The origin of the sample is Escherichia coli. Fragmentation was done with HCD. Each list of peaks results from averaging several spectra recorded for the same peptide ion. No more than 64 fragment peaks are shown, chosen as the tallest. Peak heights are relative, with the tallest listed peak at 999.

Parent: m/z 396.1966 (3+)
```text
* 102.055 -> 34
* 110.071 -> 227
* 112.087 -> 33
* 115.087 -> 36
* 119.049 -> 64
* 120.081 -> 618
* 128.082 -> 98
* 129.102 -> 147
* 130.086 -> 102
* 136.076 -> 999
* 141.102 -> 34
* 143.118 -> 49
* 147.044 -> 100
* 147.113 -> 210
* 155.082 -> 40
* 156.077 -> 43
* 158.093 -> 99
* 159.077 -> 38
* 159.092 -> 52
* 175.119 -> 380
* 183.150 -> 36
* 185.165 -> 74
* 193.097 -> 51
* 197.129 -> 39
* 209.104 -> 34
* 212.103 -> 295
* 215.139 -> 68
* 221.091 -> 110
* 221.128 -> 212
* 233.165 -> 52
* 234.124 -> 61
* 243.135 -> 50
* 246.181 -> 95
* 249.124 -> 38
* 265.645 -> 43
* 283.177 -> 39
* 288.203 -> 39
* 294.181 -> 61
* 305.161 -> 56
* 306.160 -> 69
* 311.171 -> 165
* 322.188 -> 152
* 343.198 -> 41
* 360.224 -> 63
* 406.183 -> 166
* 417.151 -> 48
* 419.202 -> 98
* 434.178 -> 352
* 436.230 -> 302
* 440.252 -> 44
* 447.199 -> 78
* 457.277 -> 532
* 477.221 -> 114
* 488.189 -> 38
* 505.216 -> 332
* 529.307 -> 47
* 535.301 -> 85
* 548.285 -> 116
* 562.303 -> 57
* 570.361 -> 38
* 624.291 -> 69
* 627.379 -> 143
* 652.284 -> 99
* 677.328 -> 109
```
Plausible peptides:
1. E(-18.01)GQHAFVNFR	very strong, 99%
Modifications: cyclisation to pyroglutamate on E1
Annotated peaks: 110.071 = H immonium, 112.087 = R-NH3 immonium, 120.081 = F immonium, 158.093 = y1-NH3+, 175.119 = y1+, 305.161 = y2-NH3+, 322.188 = y2+, 406.183 = a4+, 417.151 = b4-NH3+, 419.202 = y3-NH3+, 434.178 = b4+, 436.230 = y3+, 477.221 = a5+, 488.189 = b5-NH3+, 505.216 = b5+, 535.301 = y4+, 624.291 = a6+, 652.284 = b6+